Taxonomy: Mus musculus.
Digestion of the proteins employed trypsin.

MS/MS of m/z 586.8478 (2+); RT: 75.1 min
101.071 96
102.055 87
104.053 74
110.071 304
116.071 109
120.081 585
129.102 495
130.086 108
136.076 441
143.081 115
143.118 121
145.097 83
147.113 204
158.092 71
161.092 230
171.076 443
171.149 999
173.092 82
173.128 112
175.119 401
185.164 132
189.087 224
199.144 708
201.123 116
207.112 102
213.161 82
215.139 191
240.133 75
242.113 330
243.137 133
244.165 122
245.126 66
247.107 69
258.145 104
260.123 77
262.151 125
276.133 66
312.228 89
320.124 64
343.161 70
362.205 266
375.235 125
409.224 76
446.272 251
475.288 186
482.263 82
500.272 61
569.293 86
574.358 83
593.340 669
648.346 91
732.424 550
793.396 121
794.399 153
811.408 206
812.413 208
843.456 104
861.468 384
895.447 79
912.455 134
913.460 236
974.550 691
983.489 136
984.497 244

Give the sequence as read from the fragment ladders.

Precursor at m/z 586.8478 and 2+, hence neutral mass 1171.681 Da.

y series | from C-terminus | start H2O + H+ (19.018):
y1 147.113: +128.095 = K
y3 362.205: +215.092 = a gap, perhaps N + T, or Q + S
y4 475.288: +113.083 = L/I
y5 574.358: +99.070 = V
y7 732.424: +158.066 = a gap, perhaps A + S, or G + T
y8 861.468: +129.044 = E
y9 974.550: +113.082 = L/I
Beyond the last y ion, up to the whole peptide (MH+): 198.14 = a mass that would fit V + V

b ions: N-terminus first, starting mass one proton (1.007):
b2 199.144: +198.137 = a mass that would fit V + V
b3 312.228: +113.084 = L/I

Reading, N- to C-terminus: [198.137 Da]LE[158.066 Da]VL[215.092 Da]K (unresolved stretches are given as masses). Each L may be isoleucine.

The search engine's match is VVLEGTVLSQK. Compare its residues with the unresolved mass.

VV accounts for the 198.137 gap (calc. 198.137).
GT accounts for the 158.066 gap (calc. 158.069).
SQ accounts for the 215.092 gap (calc. 215.091).
Its calculated mass is 1171.681 Da, and the precursor gives 1171.681.

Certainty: 99%
Annotation: Imm-Q 101.071; Imm-E 102.055; y1-H2O 129.102; y1-NH3 130.086; y1 147.113; a2 171.149; b2 199.144; y2-NH3 258.145; b3 312.228; y3 362.205; y4 475.288; y5 574.358; y7 732.424; y8-H2O 843.456; y8 861.468; y9 974.550